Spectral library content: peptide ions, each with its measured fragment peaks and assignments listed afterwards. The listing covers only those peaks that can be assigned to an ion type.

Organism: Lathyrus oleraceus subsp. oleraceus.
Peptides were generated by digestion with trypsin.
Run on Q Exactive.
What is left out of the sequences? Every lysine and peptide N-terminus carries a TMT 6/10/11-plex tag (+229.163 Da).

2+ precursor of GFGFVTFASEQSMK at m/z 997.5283
	120.081;14% (imm. F)
	230.170;100% (tag ion)
	259.196;10% (a1)
	287.191;32% (b1)
	320.160;3% (internal-TFA)
	327.131;2% (internal-SEQ-H2O)
	345.140;2% (internal-SEQ)
	348.192;2% (internal-FVT)
	376.275;39% (y1)
	406.265;30% (a2)
	434.260;23% (b2)
	463.287;7% (a3)
	491.281;45% (b3)
	507.316;17% (y2)
	594.348;23% (y3)
	610.355;68% (a4)
	638.350;74% (b4)
	705.381;4% (y4-NH3)
	709.423;21% (a5)
	722.406;15% (y4)
	737.418;44% (b5)
	810.471;4% (a6)
	820.454;17% (b6-H2O)
	838.467;32% (b6)
	851.451;6% (y5)
	938.480;16% (y6)
	957.539;9% (a7)
	967.521;8% (b7-H2O)
	985.539;16% (b7)
	1009.520;10% (y7)
	1056.572;14% (b8)
	1125.593;3% (b9-H2O)
	1143.605;11% (b9)
	1156.588;10% (y8)
	1257.636;11% (y9)
	1356.699;3% (y10)
	1994.038;25% (p)
Assignment confidence: 0.99

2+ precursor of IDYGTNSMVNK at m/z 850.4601
	230.170;100% (tag ion)
	315.259;14% (a1)
	343.254;13% (b1)
	376.275;22% (y1)
	458.279;40% (b2)
	490.319;16% (y2)
	589.389;12% (y3)
	621.347;5% (b3)
	678.370;7% (b4)
	807.464;6% (y5)
	980.489;21% (b7)
Assignment confidence: 0.99

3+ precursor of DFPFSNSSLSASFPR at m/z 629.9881
	112.087;2% (imm. R-NH3)
	120.081;12% (imm. F)
	158.092;4% (y1-NH3)
	159.076;4% (internal-SA)
	173.128;5% (internal-SL-CO)
	175.119;9% (y1)
	184.072;4% (internal-SN-H2O)
	201.123;3% (internal-SL)
	202.082;7% (internal-SN)
	228.098;4% (internal-SAS-H2O)
	230.170;9% (tag ion)
	245.128;2% (y4-NH3²⁺)
	246.108;5% (internal-SAS)
	255.145;33% (y2-NH3)
	272.172;12% (y2)
	345.197;37% (b1)
	402.213;5% (y3-NH3)
	419.240;6% (y3)
	464.271;23% (a2)
	492.265;100% (b2)
	506.272;14% (y4)
	577.309;16% (y5)
	589.318;25% (b3)
	646.331;3% (y6-H2O)
	664.341;48% (y6)
	708.391;19% (a4)
	736.386;35% (b4)
	777.424;18% (y7)
	795.423;6% (a5)
	805.408;12% (b5-H2O)
	823.418;14% (b5)
	864.456;13% (y8)
	937.462;6% (b6)
	951.491;6% (y9)
	1006.480;5% (b7-H2O)
	1093.517;5% (b8-H2O)
Assignment confidence: 0.99

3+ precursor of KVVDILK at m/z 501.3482
	230.170;97% (tag ion)
	294.218;15% (b1²⁺)
	343.751;10% (b2²⁺)
	376.276;58% (y1)
	489.360;29% (y2)
	559.433;22% (a1)
	587.429;7% (b1)
	602.445;33% (y3)
	658.501;23% (a2)
	717.471;9% (y4)
	757.571;8% (a3)
	785.567;7% (b3)
	816.541;3% (y5)
	900.594;100% (b4)
	1013.674;14% (b5)
Assignment confidence: 0.99